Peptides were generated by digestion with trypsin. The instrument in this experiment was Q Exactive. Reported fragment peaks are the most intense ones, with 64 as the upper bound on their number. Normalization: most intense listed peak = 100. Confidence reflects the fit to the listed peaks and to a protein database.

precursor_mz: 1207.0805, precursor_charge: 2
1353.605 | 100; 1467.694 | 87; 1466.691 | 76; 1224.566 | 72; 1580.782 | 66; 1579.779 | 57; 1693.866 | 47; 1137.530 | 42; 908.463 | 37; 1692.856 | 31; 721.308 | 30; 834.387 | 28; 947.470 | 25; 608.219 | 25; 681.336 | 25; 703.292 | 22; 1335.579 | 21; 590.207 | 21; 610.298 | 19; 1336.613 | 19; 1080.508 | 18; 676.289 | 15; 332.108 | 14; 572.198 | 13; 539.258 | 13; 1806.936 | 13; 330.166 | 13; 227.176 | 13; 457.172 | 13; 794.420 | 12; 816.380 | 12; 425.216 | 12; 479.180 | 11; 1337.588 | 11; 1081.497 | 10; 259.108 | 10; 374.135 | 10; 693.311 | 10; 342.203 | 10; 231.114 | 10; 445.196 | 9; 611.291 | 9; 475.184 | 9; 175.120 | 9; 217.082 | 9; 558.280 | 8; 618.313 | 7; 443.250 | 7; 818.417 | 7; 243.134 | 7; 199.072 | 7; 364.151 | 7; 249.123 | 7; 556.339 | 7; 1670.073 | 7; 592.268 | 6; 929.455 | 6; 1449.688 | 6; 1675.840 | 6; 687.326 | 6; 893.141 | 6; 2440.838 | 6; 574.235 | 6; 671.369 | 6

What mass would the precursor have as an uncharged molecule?
Using (m/z − 1.00728) × 2, the mass is 2412.146 Da.

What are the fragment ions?
175.120	y1
425.216	y3
539.258	y4
610.298	y5
681.336	y6
794.420	y7
908.463	y8
1080.508	y10
1137.530	y11
1224.566	y12
1353.605	y13
1466.691	y14
1579.779	y15
1692.856	y16
608.219	b5
721.308	b6
834.387	b7
947.470	b8
1335.579	y13-H2O
1675.840	y16-NH3
259.108	b2-H2O
374.135	b3-H2O
475.184	b4-H2O
590.207	b5-H2O
703.292	b6-H2O
816.380	b7-H2O
929.455	b8-H2O
249.123	a2
364.151	a3
693.311	a6
199.072	internal DT-H2O
217.082	internal DT
227.176	internal IL
243.134	internal IE
330.166	internal TDI
332.108	internal DTD
342.203	internal DIL
443.250	internal TDIL
445.196	internal DTDI
479.180	internal FDTD
1467.694	y14 iso1
1580.782	y15 iso1
1693.866	y16 iso1

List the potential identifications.
EFDTDILLIESGGDNLAANYSR - very strong, 99%

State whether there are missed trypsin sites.
Zero.

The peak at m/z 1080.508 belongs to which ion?
m/z 1080.508 represents y10, namely the last 10 residues (GDNLAANYSR), charge 1+.